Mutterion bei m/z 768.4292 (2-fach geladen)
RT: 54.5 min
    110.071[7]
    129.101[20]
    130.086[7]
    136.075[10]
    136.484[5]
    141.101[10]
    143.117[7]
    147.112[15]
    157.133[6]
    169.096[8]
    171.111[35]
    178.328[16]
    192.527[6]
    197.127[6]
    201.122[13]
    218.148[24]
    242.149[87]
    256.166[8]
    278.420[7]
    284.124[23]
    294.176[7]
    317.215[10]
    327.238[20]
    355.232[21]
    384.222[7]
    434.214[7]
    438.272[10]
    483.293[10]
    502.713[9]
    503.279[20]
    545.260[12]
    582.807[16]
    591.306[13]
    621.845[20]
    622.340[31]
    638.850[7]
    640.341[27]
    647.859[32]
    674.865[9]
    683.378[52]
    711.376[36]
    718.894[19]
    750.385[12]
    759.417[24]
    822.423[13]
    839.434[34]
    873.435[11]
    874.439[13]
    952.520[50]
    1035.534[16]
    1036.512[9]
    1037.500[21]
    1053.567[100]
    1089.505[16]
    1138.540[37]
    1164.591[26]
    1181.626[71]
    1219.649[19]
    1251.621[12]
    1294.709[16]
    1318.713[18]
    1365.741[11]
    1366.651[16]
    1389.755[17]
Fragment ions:
imm(H): 110.071
y1-H2O: 129.101
y1-NH3: 130.086
a2: 143.117
y1: 147.112
b2: 171.111
y2-NH3: 201.122
y2: 218.148
b3: 242.149
internal AAL: 256.166
y3: 317.215
a4: 327.238
b4: 355.232
internal AALQ: 384.222
b5: 483.293
y5: 503.279
y11-NH3(2+): 582.807
y11(2+): 591.306
y6-H2O: 622.340
y12-H2O(2+): 638.850
y6: 640.341
y12(2+): 647.859
y13-NH3(2+): 674.865
y13(2+): 683.378
y7: 711.376
y14(2+): 718.894
prec-H2O(2+): 759.417
y8: 839.434
y9: 952.520
y10: 1053.567
y11-NH3: 1164.591
y11: 1181.626
b12: 1219.649
y12: 1294.709
b13: 1318.713
y13: 1365.741
b14: 1389.755
Peptide: VAALQTLQAHADVAK (confident)
Monoisotopic mass: 1534.8467 Da; Precursor error: -1.9 ppm; Explained intensity: 74%; Termini: one end was not made by the enzyme

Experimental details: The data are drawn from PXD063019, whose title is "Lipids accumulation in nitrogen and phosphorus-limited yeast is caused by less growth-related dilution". Species listed for the study: Yarrowia lipolytica and Rhodotorula toruloides. Experimental condition: strain: IFO0880; material: cells; method: label-free data-dependent acquisition, Orbitrap Fusion Lumos. Digest: trypsin. Precursors were fragmented using HCD.